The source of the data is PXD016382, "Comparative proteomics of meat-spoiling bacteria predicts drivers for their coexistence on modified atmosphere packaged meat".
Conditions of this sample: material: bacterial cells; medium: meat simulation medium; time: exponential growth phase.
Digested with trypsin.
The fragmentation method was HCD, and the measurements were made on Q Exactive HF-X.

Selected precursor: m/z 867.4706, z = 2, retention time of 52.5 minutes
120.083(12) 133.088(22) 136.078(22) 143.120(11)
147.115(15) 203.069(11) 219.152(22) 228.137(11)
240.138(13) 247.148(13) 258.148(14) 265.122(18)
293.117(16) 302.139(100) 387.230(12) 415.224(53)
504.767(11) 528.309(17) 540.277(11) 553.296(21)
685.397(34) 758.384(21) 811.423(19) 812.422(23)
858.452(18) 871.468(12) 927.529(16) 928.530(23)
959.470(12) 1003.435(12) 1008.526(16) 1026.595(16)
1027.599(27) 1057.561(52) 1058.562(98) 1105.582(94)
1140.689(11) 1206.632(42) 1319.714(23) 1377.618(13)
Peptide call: SDVLLTPHIAFYTEK (prob. 99%)
PTMs: none
Chemical formula: C81H124N18O24
Calculated mass: 1732.9036 Da
Share of listed intensity explained: 52%
Cleavages seen: 10 of 14
Order taken from the database: S1-D2, A10-F11, Y12-E14
Interpreted peaks:
F immonium	120.083
Y immonium	136.078
y1	147.115
b2	203.069
y2-H2O	258.148
internal YT	265.122
b3	302.139
a4	387.230
b4	415.224
y8^2	504.767
b5	528.309
y4	540.277
y9^2	553.296
y6	758.384
y7	871.468
y8	1008.526
y9	1105.582
y10	1206.632
y11	1319.714